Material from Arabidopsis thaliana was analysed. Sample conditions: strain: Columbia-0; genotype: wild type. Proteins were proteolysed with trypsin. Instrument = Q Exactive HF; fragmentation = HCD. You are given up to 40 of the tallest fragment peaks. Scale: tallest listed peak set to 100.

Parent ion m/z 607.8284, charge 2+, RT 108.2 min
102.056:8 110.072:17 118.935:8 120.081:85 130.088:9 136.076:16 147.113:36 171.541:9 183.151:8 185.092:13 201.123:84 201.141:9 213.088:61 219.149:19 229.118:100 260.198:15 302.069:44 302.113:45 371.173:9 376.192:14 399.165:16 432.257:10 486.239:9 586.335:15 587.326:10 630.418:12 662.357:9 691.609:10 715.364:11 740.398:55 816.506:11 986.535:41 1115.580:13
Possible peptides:
#1 VEFVGFEFLK: high, 99%
Modifications: none; Elemental formula: C61H87N11O15; Monoisotopic mass: 1213.6383 Da; Precursor error: +3.2 ppm; Intensity explained: 55%; Neutral mass: 1213.642 Da
Annotation: [(147.113, "y1 +K"), (260.198, "y2 +L"), (740.398, "y6"), (986.535, "y8 +FV"), (1115.580, "y9 +E"), (229.118, "b2 +VE"), (376.192, "b3 +F"), (130.088, "y1-NH3"), (201.123, "a2"), (102.056, "immonium E"), (120.081, "immonium F")]